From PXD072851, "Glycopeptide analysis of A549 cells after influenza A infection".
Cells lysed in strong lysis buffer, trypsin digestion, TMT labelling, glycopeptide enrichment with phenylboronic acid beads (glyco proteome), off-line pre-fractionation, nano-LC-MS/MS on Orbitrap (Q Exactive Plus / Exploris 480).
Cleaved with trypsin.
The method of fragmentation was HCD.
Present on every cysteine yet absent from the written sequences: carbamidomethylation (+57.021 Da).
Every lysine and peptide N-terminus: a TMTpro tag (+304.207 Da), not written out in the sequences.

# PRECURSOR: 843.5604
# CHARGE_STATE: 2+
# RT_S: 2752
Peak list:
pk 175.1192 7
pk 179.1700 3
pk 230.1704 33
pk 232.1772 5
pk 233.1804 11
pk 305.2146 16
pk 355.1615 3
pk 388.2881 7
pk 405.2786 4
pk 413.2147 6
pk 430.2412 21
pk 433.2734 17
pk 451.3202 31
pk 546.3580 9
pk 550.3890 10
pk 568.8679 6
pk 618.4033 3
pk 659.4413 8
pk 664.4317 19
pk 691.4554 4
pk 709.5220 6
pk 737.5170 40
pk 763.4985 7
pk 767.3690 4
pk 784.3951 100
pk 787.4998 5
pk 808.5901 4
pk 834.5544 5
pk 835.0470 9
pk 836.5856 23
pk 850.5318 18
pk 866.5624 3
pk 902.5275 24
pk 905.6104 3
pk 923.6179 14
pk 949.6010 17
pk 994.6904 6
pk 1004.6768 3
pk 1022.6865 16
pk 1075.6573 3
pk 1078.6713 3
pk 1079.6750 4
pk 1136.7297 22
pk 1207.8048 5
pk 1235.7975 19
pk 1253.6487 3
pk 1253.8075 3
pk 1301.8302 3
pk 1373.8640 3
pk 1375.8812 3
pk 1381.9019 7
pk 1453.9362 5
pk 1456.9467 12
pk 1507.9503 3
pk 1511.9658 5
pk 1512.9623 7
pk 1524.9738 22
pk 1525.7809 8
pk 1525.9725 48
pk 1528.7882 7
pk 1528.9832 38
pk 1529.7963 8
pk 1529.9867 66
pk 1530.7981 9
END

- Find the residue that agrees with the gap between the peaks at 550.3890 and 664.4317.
  Spacing 114.0427 -> asparagine (N), residue mass 114.0429.

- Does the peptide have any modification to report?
  No.

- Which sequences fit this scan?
  KVSVNVK (confidence 0.99)

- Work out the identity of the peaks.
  {"b1": 737.5170, "y1": 451.3202, "b2": 836.5856, "b5": 1136.7297, "b6": 1235.7975, "y3": 664.4317, "y5": 850.5318, "y6": 949.6010, "cleaved tag": 305.2146, "b4": 1022.6865, "b3": 923.6179, "y2": 550.3890, "precursor-NH3²⁺": 835.0470, "y4": 763.4985, "b5²⁺": 568.8679, "a4": 994.6904, "a1": 709.5220, "precursor-H2O²⁺": 834.5544, "a6": 1207.8048, "a2": 808.5901, "b6²⁺": 618.4033, "b4-H2O": 1004.6768, "b3-H2O": 905.6104}
Probable co-eluting peptide: QLLQDPQEPSAR (2+), giving y1 175.1192, y4 430.2412, b2 546.3580, b3 659.4413, y7 784.3951, b4 787.4998, b5 902.5275, y11 1253.6487